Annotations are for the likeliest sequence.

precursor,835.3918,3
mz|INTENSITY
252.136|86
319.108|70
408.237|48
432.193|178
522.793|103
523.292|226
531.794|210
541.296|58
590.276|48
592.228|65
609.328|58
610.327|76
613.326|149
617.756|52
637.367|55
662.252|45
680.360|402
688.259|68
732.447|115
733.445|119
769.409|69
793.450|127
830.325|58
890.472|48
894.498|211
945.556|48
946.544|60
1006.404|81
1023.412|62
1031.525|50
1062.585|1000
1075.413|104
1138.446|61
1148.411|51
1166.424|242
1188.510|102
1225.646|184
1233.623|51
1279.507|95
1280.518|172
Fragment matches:
b3: 319.108
b4: 432.193
y10-H2O^2+: 522.793
y10-NH3^2+: 523.292
y10^2+: 531.794
internal-PATIAS: 541.296
y5: 609.328
y11^2+: 613.326
y6: 680.360
y7: 793.450
y8: 894.498
b9: 1006.404
y10: 1062.585
b10-H2O: 1148.411
b10: 1166.424
y11: 1225.646
b11: 1279.507
Rank 1: C[Carbamidomethyl]SAIWSEDGC[Carbamidomethyl]IYPATIASIDFK
Confidence: 0.90
Modified residues: carbamidomethylation on C1 and carbamidomethylation on C10
Theoretical neutral mass: 2503.1399 Da
Share of listed intensity explained: 67%
Taxon: Homo sapiens
Observed mass: 2503.154 Da
Order not shown by the fragments: C1-A3, W5-G9, P13-A14, S18-K22

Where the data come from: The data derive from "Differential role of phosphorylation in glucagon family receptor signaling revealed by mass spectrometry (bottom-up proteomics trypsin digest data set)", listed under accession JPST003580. The biological source of the sample is Homo sapiens. Digestion of the proteins employed trypsin.